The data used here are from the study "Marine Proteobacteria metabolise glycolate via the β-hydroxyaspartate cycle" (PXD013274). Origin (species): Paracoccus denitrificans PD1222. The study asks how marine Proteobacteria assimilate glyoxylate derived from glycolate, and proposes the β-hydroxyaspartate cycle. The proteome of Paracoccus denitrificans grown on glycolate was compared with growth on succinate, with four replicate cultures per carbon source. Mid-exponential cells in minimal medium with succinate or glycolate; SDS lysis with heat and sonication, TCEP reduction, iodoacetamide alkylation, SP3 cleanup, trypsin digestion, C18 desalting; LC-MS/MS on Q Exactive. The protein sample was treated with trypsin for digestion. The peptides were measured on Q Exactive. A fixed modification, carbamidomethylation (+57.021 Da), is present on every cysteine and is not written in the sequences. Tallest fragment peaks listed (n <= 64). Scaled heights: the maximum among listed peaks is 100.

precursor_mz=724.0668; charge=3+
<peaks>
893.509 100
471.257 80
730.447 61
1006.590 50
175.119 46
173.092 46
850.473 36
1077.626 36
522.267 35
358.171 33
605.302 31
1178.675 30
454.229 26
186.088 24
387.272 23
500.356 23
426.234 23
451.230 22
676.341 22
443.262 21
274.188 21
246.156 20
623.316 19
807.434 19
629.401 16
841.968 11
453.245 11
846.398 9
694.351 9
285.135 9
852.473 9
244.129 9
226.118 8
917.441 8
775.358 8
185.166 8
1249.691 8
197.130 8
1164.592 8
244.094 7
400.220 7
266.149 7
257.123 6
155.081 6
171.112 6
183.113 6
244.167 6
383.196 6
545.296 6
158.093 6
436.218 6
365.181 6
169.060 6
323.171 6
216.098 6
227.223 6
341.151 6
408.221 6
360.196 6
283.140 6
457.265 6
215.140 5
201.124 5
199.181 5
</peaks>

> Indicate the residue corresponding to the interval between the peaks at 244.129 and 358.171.
The gap is 114.042, which matches asparagine (N), residue mass 114.043.

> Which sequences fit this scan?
{"TAANLPPAGQATALYTELLVR": "99%"}

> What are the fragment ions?
y1+ 175.119, y2+ 274.188, y3+ 387.272, y4+ 500.356, y5+ 629.401, y6+ 730.447, y7+ 893.509, y8+ 1006.590, y9+ 1077.626, y10+ 1178.675, y16++ 850.473, b2+ 173.092, b3+ 244.129, b4+ 358.171, b5+ 471.257, b13+ 1164.592, y1-NH3+ 158.093, y16-NH3++ 841.968, b2-H2O+ 155.081, b3-H2O+ 226.118, b5-H2O+ 453.245, b5-NH3+ 454.229, a5+ 443.262, int AN 186.088, int AAN 257.123, int PPA 266.149, int PPAG 323.171, int PPAGQ 451.230, int TELL 457.265, int PPAGQA 522.267

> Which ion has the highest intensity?
Identity of m/z 893.509: y7+ - the last 7 residues (YTELLVR), charge 1+.